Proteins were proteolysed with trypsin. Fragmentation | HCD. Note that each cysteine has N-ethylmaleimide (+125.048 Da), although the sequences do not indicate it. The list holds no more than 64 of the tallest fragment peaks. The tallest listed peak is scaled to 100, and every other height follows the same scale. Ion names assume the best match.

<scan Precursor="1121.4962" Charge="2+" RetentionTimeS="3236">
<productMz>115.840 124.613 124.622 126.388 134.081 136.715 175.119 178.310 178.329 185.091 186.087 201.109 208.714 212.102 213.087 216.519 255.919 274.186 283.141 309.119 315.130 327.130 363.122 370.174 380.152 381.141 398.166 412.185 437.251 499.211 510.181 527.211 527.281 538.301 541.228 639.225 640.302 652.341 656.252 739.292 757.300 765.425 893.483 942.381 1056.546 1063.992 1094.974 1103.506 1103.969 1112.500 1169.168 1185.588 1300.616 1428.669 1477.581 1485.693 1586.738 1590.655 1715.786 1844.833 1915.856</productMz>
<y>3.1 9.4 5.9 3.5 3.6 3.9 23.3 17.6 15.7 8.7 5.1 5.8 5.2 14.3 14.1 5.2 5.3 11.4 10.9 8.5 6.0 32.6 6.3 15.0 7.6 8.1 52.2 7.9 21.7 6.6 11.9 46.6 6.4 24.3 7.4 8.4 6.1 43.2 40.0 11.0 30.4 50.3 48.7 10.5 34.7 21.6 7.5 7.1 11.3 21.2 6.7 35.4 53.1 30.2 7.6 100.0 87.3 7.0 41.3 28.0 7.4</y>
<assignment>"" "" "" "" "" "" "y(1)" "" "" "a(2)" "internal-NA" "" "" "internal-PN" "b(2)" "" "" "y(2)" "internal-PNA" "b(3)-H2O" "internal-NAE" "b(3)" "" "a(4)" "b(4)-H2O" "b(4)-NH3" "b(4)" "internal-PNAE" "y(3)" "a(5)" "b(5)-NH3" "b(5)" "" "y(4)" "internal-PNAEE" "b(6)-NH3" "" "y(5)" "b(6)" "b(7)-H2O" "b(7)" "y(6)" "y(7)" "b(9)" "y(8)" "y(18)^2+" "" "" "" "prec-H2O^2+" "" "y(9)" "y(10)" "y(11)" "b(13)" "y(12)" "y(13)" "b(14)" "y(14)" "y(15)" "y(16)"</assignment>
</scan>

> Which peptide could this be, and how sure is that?
DPNAEETGQDEYQLNTYVR [very strong]

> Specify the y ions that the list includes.
y1, y2, y3, y4, y5, y6, y7, y8, y9, y10, y11, y12, y13, y14, y15, y16 and y18.

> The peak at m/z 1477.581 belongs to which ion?
m/z: 1477.581 | Ion: b(13) | Description: the first 13 residues (DPNAEETGQDEYQ), charge 1+